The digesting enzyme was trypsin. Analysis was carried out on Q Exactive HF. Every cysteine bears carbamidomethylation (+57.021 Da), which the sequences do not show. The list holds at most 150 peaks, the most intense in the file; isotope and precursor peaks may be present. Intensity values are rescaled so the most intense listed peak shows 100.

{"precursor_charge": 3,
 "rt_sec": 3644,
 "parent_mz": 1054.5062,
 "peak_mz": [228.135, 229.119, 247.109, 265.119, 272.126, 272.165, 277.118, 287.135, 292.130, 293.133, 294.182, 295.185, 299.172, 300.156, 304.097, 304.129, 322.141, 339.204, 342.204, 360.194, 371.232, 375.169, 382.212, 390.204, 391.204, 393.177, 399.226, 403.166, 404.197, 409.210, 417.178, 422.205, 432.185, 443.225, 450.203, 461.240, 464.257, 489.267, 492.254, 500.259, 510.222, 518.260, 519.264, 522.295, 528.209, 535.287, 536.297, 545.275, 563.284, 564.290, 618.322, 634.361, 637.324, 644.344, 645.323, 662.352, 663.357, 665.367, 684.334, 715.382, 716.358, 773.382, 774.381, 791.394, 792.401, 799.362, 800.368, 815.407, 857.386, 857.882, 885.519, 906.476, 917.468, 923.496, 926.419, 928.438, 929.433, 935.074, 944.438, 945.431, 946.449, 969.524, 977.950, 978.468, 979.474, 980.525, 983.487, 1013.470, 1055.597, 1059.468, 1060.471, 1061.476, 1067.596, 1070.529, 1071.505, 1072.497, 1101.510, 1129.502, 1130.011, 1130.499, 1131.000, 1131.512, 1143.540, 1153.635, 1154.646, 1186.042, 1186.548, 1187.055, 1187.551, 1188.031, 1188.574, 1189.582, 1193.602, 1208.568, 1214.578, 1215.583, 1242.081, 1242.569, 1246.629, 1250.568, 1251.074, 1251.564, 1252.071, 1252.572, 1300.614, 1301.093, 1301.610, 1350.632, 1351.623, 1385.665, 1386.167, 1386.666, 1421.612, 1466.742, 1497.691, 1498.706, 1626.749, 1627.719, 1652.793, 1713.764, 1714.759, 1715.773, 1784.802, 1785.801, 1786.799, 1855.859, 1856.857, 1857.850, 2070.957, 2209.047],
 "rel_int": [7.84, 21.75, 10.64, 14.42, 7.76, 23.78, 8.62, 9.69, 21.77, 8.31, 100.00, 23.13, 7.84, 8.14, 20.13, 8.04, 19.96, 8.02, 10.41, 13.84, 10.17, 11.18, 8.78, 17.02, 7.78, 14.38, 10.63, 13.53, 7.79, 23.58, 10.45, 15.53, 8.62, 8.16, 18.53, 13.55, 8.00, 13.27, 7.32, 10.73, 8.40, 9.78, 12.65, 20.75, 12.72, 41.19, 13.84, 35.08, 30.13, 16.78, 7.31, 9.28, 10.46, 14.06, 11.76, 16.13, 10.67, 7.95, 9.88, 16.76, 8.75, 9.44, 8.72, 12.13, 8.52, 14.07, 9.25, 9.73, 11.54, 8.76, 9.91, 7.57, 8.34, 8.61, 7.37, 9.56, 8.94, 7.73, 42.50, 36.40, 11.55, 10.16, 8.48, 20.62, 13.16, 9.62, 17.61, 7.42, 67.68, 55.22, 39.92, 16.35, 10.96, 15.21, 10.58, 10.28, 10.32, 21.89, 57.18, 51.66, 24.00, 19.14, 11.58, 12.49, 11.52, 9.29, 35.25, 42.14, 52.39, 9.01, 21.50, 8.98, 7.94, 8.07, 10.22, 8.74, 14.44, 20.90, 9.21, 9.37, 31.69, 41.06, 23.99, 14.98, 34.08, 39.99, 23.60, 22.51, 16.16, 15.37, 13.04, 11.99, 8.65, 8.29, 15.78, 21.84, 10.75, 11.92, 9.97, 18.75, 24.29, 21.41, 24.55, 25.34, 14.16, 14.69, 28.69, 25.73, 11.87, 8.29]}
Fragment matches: 294.182 y2, 409.210 y3, 522.295 y4, 637.324 y5, 944.438 y8, 1059.468 y9, 1350.632 y11, 1497.691 y12, 1626.749 y13, 1713.764 y14, 857.386 y14(2+), 1784.802 y15, 1855.859 y16, 977.950 y17(2+), 1129.502 y20(2+), 1186.042 y21(2+), 1250.568 y22(2+), 292.130 b3, 393.177 b4, 450.203 b5, 563.284 b6, 662.352 b7, 791.394 b8, 926.419 y8-18, 375.169 b4-18, 432.185 b5-18, 545.275 b6-18, 644.344 b7-18, 773.382 b8-18, 422.205 a5, 535.287 a6, 634.361 a7, 300.156 int. EIG, 304.097 int. GMD, 304.129 int. GYT-18, 322.141 int. GYT, 342.204 int. LVE, 371.232 int. TGLV, 399.226 int. GLVE, 403.166 int. GMDV, 293.133 b3 13C, 295.185 y2 13C, 564.290 b6 13C, 663.357 b7 13C, 774.381 b8-18 13C, 792.401 b8 13C, 857.882 y14(2+) 13C, 1060.471 y9 13C, 1061.476 y9 13C2, 1130.011 y20(2+) 13C, 1498.706 y12 13C, 1714.759 y14 13C, 1715.773 y14 13C2, 1785.801 y15 13C, 1786.799 y15 13C2, 1856.857 y16 13C, 1857.850 y16 13C2
Putative peptide: AGYTGLVEIGMDVAASEFYKDGSYDLDFK
Match probability: 0.99
Modified residues: none; Elemental formula: C143H209N31O48S; Precursor error: +12.0 ppm; Bond coverage: 20 of 28; Order not fixed by the main ion series: A1-Y3, G10-D12, Y19-K20, G22-Y24, F28-K29